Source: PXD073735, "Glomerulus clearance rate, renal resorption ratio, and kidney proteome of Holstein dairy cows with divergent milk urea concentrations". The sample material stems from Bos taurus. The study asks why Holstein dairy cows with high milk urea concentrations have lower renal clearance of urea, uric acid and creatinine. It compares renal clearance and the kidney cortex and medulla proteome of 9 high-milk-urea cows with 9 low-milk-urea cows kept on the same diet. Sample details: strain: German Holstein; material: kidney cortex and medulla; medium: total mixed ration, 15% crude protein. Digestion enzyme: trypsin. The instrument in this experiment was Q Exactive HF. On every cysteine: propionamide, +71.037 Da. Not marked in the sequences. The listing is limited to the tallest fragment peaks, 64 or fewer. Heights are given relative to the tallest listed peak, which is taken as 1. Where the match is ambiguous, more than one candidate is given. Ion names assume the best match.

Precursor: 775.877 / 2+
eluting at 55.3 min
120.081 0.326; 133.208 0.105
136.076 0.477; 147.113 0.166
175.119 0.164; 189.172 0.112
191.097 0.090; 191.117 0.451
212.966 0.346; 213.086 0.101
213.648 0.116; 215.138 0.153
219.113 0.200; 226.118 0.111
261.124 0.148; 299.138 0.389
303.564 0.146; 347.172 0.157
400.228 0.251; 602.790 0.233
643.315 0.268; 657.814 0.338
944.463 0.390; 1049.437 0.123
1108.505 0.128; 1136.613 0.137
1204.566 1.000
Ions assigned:
120.081  imm F
136.076  imm Y
175.119  y1
191.117  a2
219.113  b2
226.118  QP internal
261.124  PY internal
347.172  b3
400.228  y4
602.790  y12++
643.315  y7
657.814  y13-H2O++
944.463  y10
Match: AFQPYGLMGGEPGAR
ID confidence: 90%
Theoretical neutral mass: 1549.7347 Da
Matched intensity: 53%
Bonds covered: 6 of 14